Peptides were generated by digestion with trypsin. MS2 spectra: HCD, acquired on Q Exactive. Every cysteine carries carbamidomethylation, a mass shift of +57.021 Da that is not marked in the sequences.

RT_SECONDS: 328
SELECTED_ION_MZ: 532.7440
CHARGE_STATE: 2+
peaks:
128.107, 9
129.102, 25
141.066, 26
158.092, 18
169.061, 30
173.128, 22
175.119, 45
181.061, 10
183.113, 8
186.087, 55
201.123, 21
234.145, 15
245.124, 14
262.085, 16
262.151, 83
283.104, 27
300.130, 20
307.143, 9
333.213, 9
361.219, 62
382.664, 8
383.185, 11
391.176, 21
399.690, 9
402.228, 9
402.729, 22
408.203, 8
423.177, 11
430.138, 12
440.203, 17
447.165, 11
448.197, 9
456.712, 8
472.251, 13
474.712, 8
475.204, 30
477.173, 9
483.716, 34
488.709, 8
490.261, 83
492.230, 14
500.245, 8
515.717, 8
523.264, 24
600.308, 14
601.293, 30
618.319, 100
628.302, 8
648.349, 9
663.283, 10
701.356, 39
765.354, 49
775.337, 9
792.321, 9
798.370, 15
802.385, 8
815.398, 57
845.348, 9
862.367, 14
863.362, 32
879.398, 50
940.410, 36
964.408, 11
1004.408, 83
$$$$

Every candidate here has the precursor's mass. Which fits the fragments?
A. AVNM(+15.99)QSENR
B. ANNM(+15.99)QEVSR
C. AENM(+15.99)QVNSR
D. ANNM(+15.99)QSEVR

Best fit: B
Matched b and y ions by option: 1 for A, 12 for B, 2 for C and 10 for D.

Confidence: almost certain
Marked peaks:
- a2, 158.092
- b2-NH3, 169.061
- y1, 175.119
- b2, 186.087
- y2-NH3, 245.124
- internal NM(+15.99), 262.085
- y2, 262.151
- b3-NH3, 283.104
- b3, 300.130
- y3, 361.219
- y6++, 383.185
- y7-CH4SO++, 408.203
- b4-NH3, 430.138
- y7++, 440.203
- b4, 447.165
- y4-H2O, 472.251
- y8-NH3++, 488.709
- y4, 490.261
- y5-H2O, 600.308
- y5-NH3, 601.293
- y5, 618.319
- y6-CH4SO, 701.356
- y6, 765.354
- y7-CH4SO, 815.398
- y7-NH3, 862.367
- y7, 879.398